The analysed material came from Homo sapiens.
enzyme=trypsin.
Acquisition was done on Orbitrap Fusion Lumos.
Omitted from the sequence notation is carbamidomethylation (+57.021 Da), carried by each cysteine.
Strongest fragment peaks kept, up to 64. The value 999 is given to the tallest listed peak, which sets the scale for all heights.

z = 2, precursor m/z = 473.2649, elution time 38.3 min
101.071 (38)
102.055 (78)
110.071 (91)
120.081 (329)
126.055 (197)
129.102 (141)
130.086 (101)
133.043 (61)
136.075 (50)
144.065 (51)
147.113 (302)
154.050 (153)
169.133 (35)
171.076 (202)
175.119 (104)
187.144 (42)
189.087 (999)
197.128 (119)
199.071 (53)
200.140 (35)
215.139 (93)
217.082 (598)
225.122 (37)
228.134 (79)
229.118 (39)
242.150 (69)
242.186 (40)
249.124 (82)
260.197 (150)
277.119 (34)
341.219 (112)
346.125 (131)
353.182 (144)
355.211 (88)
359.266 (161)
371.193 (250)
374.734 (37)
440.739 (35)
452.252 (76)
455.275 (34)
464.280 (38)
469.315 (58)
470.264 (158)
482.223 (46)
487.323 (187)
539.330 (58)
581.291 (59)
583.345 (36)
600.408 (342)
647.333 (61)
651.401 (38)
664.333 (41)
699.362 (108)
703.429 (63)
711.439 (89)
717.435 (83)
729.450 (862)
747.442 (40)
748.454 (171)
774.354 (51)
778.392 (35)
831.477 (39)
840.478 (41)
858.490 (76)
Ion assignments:
mz,ion
147.11,y1
260.20,y2
359.27,y3
487.32,y4
600.41,y5
729.45,y6
858.49,y7
217.08,b2
346.13,b3
129.10,y1-H2O
130.09,y1-NH3
242.19,y2-H2O
469.32,y4-H2O
711.44,y6-H2O
840.48,y7-H2O
199.07,b2-H2O
189.09,a2
200.14,QV-CO internal
228.13,QV internal
242.15,IQ internal
341.22,IQV internal
353.18,EIQ-H2O internal
371.19,EIQ internal
470.26,EIQV internal
101.07,Imm-Q
102.06,Imm-E
Possible peptides:
  SEEIQVIK (very strong)
Calculated mass: 944.5179 Da; Bond coverage: 7 of 7; From protein: von Willebrand factor A domain-containing protein 8 (VWA8, A3KMH1); Residues: 614-621; Measured neutral mass: 944.515 Da